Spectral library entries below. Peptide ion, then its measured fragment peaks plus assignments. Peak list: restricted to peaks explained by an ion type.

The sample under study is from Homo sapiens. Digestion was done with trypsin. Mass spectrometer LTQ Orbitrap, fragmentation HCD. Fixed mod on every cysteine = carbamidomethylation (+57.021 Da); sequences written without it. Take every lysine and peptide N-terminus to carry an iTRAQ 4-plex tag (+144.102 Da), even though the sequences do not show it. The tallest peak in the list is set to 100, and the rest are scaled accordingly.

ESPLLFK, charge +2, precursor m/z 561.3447
120.081[22] Imm-F
145.109[34] whole tag
183.149[6] int(PL-CO)
211.144[6] int(PL)
246.158[7] a1
274.153[10] b1
291.215[100] y1
361.184[19] b2
416.261[11] y6-NH3(2+)
438.284[84] y2
543.328[9] a4
551.368[26] y3
571.322[20] b4
656.409[4] a5
664.451[7] y4
684.405[15] b5
761.504[38] y5
848.536[16] y6
Confidence in the match: 99%

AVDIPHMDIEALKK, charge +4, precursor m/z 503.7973
110.071[15] Imm-H
145.109[8] whole tag
188.152[2] a1
207.124[4] int(PH-CO)
216.147[6] b1
235.119[11] int(PH)
269.107[4] int(HM)
282.211[2] y2(2+)
291.216[25] y1
315.216[7] b2
338.753[3] y3(2+)
374.271[23] y4(2+)
384.133[2] int(HMD)
389.223[5] b6(2+)
429.787[8] y5-H2O(2+)
430.243[100] b3
438.793[10] y5(2+)
458.268[17] y9(3+)
481.187[2] int(PHMD)
490.619[6] y10(3+)
495.335[34] y6(2+)
512.257[8] b8(2+)
515.333[4] a4
528.313[5] y11(3+)
543.327[28] b4
552.848[21] y7(2+)
563.414[7] y2
618.368[40] y8(2+)
640.381[12] b5
676.499[5] y3
686.898[12] y9(2+)
735.424[4] y10(2+)
747.536[6] y4
876.579[2] y5
Confidence in the match: 99%

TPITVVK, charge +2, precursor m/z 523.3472
145.108[26] whole tag
183.149[16] int(PI-CO)
211.144[7] int(PI)
218.164[27] a1
246.159[9] b1
274.188[3] y1-NH3
291.216[100] y1
294.182[13] int(PIT-H2O)
312.192[4] int(PIT)
390.285[67] y2
411.259[3] int(PITV)
428.300[3] a3
456.298[6] b3
489.353[27] y3
514.343[14] prec-H2O(2+)
539.332[4] b4-H2O
590.402[49] y4
638.400[4] b5-H2O
703.486[9] y5
782.528[3] y6-H2O
800.538[67] y6
Confidence in the match: 99%